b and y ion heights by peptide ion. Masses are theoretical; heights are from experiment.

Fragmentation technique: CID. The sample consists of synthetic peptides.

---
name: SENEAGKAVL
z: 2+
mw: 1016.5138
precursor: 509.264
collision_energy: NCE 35
ions:
  - [217.0819, 9, "b2"]
  - [231.1703, 8, "y2"]
  - [244.1656, 5, "y5²⁺"]
  - [302.2074, 2, "y3"]
  - [331.1248, 2, "b3"]
  - [394.1827, 12, "b8²⁺"]
  - [401.2269, 11, "y8²⁺"]
  - [430.3024, 86, "y4"]
  - [443.7169, 100, "b9²⁺"]
  - [460.1674, 11, "b4"]
  - [487.3239, 23, "y5"]
  - [531.2045, 8, "b5"]
  - [558.3610, 20, "y6"]
  - [588.2260, 3, "b6"]
  - [687.4036, 5, "y7"]
  - [716.3210, 12, "b7"]
  - [787.3581, 34, "b8"]
  - [801.4465, 18, "y8"]
  - [886.4265, 79, "b9"]

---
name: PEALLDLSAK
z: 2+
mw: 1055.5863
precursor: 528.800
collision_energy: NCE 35
ions:
  - [218.1499, 3, "y2"]
  - [227.1026, 29, "b2"]
  - [298.1397, 24, "b3"]
  - [305.1819, 4, "y3"]
  - [411.2238, 15, "b4"]
  - [418.2660, 30, "y4"]
  - [480.2740, 1, "y9²⁺"]
  - [533.2930, 4, "y5"]
  - [639.3348, 20, "b6"]
  - [646.3770, 40, "y6"]
  - [752.4189, 2, "b7"]
  - [759.4611, 27, "y7"]
  - [830.4982, 100, "y8"]
  - [839.4509, 1, "b8"]
  - [910.4880, 3, "b9"]
  - [959.5408, 17, "y9"]

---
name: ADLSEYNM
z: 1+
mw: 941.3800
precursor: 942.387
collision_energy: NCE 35
ions:
  - [300.1554, 1, "b3"]
  - [387.1874, 2, "b4"]
  - [427.1646, 18, "y3"]
  - [516.2300, 28, "b5"]
  - [556.2072, 9, "y4"]
  - [643.2392, 23, "y5"]
  - [679.2933, 100, "b6"]
  - [756.3232, 17, "y6"]
  - [793.3363, 86, "b7"]
  - [871.3502, 2, "y7"]

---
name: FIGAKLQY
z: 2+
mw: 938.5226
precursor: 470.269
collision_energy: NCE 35
ions:
  - [182.0812, 67, "y1"]
  - [261.1598, 6, "b2"]
  - [310.1397, 27, "y2"]
  - [318.1812, 1, "b3"]
  - [340.1923, 3, "y6²⁺"]
  - [379.7316, 24, "b7²⁺"]
  - [389.2183, 3, "b4"]
  - [423.2238, 23, "y3"]
  - [517.3133, 12, "b5"]
  - [630.3973, 42, "b6"]
  - [679.3774, 7, "y6"]
  - [758.4559, 100, "b7"]

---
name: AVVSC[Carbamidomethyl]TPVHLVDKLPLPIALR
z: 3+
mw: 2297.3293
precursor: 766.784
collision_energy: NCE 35
ions:
  - [270.1812, 3, "b3"]
  - [357.2133, 5, "b4"]
  - [390.2605, 2, "y7²⁺"]
  - [446.8026, 3, "y8²⁺"]
  - [510.8500, 9, "y9²⁺"]
  - [517.2439, 3, "b5"]
  - [532.7815, 2, "b10²⁺"]
  - [568.3635, 3, "y10²⁺"]
  - [569.3770, 14, "y5"]
  - [582.3157, 2, "b11²⁺"]
  - [618.2916, 8, "b6"]
  - [639.8292, 2, "b12²⁺"]
  - [674.4398, 8, "y12²⁺"]
  - [682.4610, 4, "y6"]
  - [703.8766, 7, "b13²⁺"]
  - [742.9692, 7, "y13²⁺"]
  - [760.4187, 12, "b14²⁺"]
  - [779.5138, 96, "y7"]
  - [808.9451, 2, "b15²⁺"]
  - [814.4128, 1, "b8"]
  - [841.0298, 30, "y15²⁺"]
  - [865.4871, 13, "b16²⁺"]
  - [891.5536, 32, "y16²⁺"]
  - [892.5978, 15, "y8"]
  - [914.0135, 2, "b17²⁺"]
  - [951.4717, 3, "b9"]
  - [970.5555, 1, "b18²⁺"]
  - [971.5690, 29, "y17²⁺"]
  - [1006.0741, 5, "b19²⁺"]
  - [1015.0850, 100, "y18²⁺"]
  - [1020.6928, 5, "y9"]
  - [1062.6161, 2, "b20²⁺"]
  - [1064.5558, 61, "b10"]
  - [1114.1534, 1, "y20²⁺"]
  - [1135.7197, 3, "y10"]
  - [1163.6241, 9, "b11"]
  - [1278.6511, 8, "b12"]
  - [1406.7461, 3, "b13"]

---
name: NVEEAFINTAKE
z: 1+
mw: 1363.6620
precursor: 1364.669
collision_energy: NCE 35
ions:
  - [448.2402, 4, "y4"]
  - [472.2038, 10, "b4"]
  - [543.2409, 26, "b5"]
  - [562.2831, 100, "y5"]
  - [675.3672, 67, "y6"]
  - [690.3093, 95, "b6"]
  - [803.3934, 86, "b7"]
  - [822.4356, 80, "y7"]
  - [893.4727, 95, "y8"]
  - [917.4363, 18, "b8"]
  - [1018.4840, 57, "b9"]
  - [1022.5153, 73, "y9"]
  - [1089.5211, 57, "b10"]
  - [1151.5579, 57, "y10"]
  - [1217.6161, 8, "b11"]
  - [1250.6263, 20, "y11"]

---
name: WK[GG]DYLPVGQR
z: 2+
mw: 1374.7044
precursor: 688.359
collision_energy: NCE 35
ions:
  - [360.1990, 9, "y3"]
  - [429.2245, 15, "b2"]
  - [459.2674, 3, "y4"]
  - [508.7636, 1, "b7²⁺"]
  - [544.2514, 12, "b3"]
  - [556.3202, 100, "y5"]
  - [595.3198, 8, "y9²⁺"]
  - [601.3036, 1, "b9²⁺"]
  - [669.4042, 22, "y6"]
  - [707.3148, 4, "b4"]
  - [820.3988, 36, "b5"]
  - [832.4676, 20, "y7"]
  - [947.4945, 91, "y8"]
  - [1016.5200, 6, "b7"]
  - [1189.6324, 2, "y9"]
  - [1201.6000, 2, "b9"]

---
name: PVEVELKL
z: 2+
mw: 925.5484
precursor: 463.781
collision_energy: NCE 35
ions:
  - [132.1019, 2, "y1"]
  - [197.1284, 36, "b2"]
  - [260.1969, 13, "y2"]
  - [326.1711, 27, "b3"]
  - [373.2809, 42, "y3"]
  - [398.2342, 83, "b7²⁺"]
  - [425.2395, 14, "b4"]
  - [502.3235, 9, "y4"]
  - [554.2820, 42, "b5"]
  - [601.3920, 25, "y5"]
  - [667.3661, 53, "b6"]
  - [730.4345, 100, "y6"]
  - [795.4611, 21, "b7"]
  - [829.5029, 15, "y7"]

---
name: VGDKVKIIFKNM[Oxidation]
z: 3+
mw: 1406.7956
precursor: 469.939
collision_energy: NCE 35
ions:
  - [157.0972, 5, "b2"]
  - [272.1241, 4, "b3"]
  - [278.1334, 2, "y4²⁺"]
  - [280.0962, 7, "y2"]
  - [314.1949, 5, "b6²⁺"]
  - [334.6754, 22, "y5²⁺"]
  - [370.7369, 53, "b7²⁺"]
  - [391.2175, 11, "y6²⁺"]
  - [400.2191, 13, "b4"]
  - [408.1911, 15, "y3"]
  - [427.2789, 44, "b8²⁺"]
  - [455.2650, 15, "y7²⁺"]
  - [499.2875, 13, "b5"]
  - [500.8131, 7, "b9²⁺"]
  - [504.7992, 7, "y8²⁺"]
  - [555.2595, 100, "y4"]
  - [564.8606, 9, "b10²⁺"]
  - [568.8466, 18, "y9²⁺"]
  - [621.8821, 13, "b11²⁺"]
  - [626.3601, 33, "y10²⁺"]
  - [627.3824, 44, "b6"]
  - [654.8708, 58, "y11²⁺"]
  - [668.3436, 40, "y5"]
  - [740.4665, 16, "b7"]
  - [781.4277, 9, "y6"]

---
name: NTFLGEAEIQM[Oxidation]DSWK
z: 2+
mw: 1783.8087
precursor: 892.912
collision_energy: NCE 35
ions:
  - [333.1921, 8, "y2"]
  - [363.1663, 22, "b3"]
  - [420.2242, 8, "y3"]
  - [476.2504, 27, "b4"]
  - [526.7395, 3, "y8²⁺"]
  - [533.2719, 4, "b5"]
  - [535.2511, 22, "y4"]
  - [655.2901, 5, "y11²⁺"]
  - [662.3144, 15, "b6"]
  - [682.2865, 46, "y5"]
  - [711.8321, 8, "y12²⁺"]
  - [733.3515, 17, "b7"]
  - [785.3663, 32, "y13²⁺"]
  - [810.3451, 100, "y6"]
  - [835.8901, 9, "y14²⁺"]
  - [862.3941, 34, "b8"]
  - [923.4291, 69, "y7"]
  - [975.4782, 49, "b9"]
  - [1052.4717, 60, "y8"]
  - [1103.5367, 18, "b10"]
  - [1123.5088, 67, "y9"]
  - [1250.5721, 19, "b11"]
  - [1252.5514, 23, "y10"]
  - [1309.5729, 100, "y11"]
  - [1365.5991, 10, "b12"]
  - [1422.6570, 27, "y12"]
  - [1452.6311, 9, "b13"]
  - [1569.7253, 6, "y13"]
  - [1638.7104, 12, "b14"]

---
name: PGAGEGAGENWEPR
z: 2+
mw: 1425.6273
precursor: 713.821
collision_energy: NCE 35
ions:
  - [226.1186, 9, "b3"]
  - [272.1717, 66, "y2"]
  - [283.1401, 7, "b4"]
  - [401.2143, 21, "y3"]
  - [412.1827, 35, "b5"]
  - [469.2041, 5, "b6"]
  - [508.2332, 3, "y9²⁺"]
  - [540.2413, 14, "b7"]
  - [572.7545, 2, "y10²⁺"]
  - [587.2936, 14, "y4"]
  - [597.2627, 7, "b8"]
  - [601.2653, 4, "y11²⁺"]
  - [636.7838, 9, "y12²⁺"]
  - [665.2946, 4, "y13²⁺"]
  - [701.3365, 35, "y5"]
  - [726.3053, 13, "b9"]
  - [830.3792, 14, "y6"]
  - [840.3483, 6, "b10"]
  - [887.4006, 76, "y7"]
  - [958.4377, 22, "y8"]
  - [1015.4592, 100, "y9"]
  - [1026.4275, 10, "b11"]
  - [1144.5018, 12, "y10"]
  - [1155.4701, 58, "b12"]
  - [1201.5232, 21, "y11"]
  - [1252.5229, 4, "b13"]
  - [1272.5603, 7, "y12"]
  - [1329.5818, 8, "y13"]

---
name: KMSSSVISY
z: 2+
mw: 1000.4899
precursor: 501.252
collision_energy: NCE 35
ions:
  - [182.0812, 28, "y1"]
  - [260.1427, 1, "b2"]
  - [269.1132, 71, "y2"]
  - [347.1747, 2, "b3"]
  - [367.1993, 2, "b7²⁺"]
  - [382.1973, 12, "y3"]
  - [410.7153, 14, "b8²⁺"]
  - [434.2068, 2, "b4"]
  - [481.2657, 3, "y4"]
  - [521.2388, 2, "b5"]
  - [568.2977, 1, "y5"]
  - [620.3073, 20, "b6"]
  - [655.3297, 2, "y6"]
  - [733.3913, 100, "b7"]
  - [742.3618, 2, "y7"]
  - [820.4233, 45, "b8"]

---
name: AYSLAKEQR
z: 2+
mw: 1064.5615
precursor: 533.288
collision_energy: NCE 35
ions:
  - [175.1190, 5, "y1"]
  - [235.1077, 12, "b2"]
  - [280.6612, 2, "y4²⁺"]
  - [303.1775, 55, "y2"]
  - [316.1797, 8, "y5²⁺"]
  - [322.1397, 17, "b3"]
  - [372.7218, 14, "y6²⁺"]
  - [416.2378, 100, "y7²⁺"]
  - [432.2201, 33, "y3"]
  - [435.2238, 4, "b4"]
  - [446.2322, 2, "b8²⁺"]
  - [497.7694, 24, "y8²⁺"]
  - [506.2609, 7, "b5"]
  - [560.3151, 45, "y4"]
  - [631.3522, 75, "y5"]
  - [634.3559, 4, "b6"]
  - [744.4363, 22, "y6"]
  - [763.3985, 39, "b7"]
  - [831.4683, 57, "y7"]
  - [891.4570, 5, "b8"]

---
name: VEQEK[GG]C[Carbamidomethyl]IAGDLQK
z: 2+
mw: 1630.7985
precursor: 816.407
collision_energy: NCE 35
ions:
  - [275.1714, 6, "y2"]
  - [357.1768, 8, "b3"]
  - [372.7162, 4, "y7²⁺"]
  - [388.2554, 27, "y3"]
  - [486.2195, 10, "b4"]
  - [501.2397, 1, "b7²⁺"]
  - [503.2824, 21, "y4"]
  - [560.3038, 91, "y5"]
  - [565.2690, 1, "b9²⁺"]
  - [573.8004, 8, "y9²⁺"]
  - [622.7824, 3, "b10²⁺"]
  - [631.3409, 100, "y6"]
  - [638.3217, 4, "y10²⁺"]
  - [679.3245, 2, "b11²⁺"]
  - [702.3510, 29, "y11²⁺"]
  - [728.3574, 33, "b5"]
  - [743.3538, 7, "b12²⁺"]
  - [744.4250, 31, "y7"]
  - [766.8723, 11, "y12²⁺"]
  - [888.3880, 16, "b6"]
  - [904.4557, 82, "y8"]
  - [1001.4720, 40, "b7"]
  - [1072.5092, 53, "b8"]
  - [1129.5306, 15, "b9"]
  - [1146.5936, 36, "y9"]
  - [1244.5576, 26, "b10"]
  - [1275.6361, 20, "y10"]
  - [1357.6416, 14, "b11"]
  - [1403.6947, 3, "y11"]
  - [1485.7002, 21, "b12"]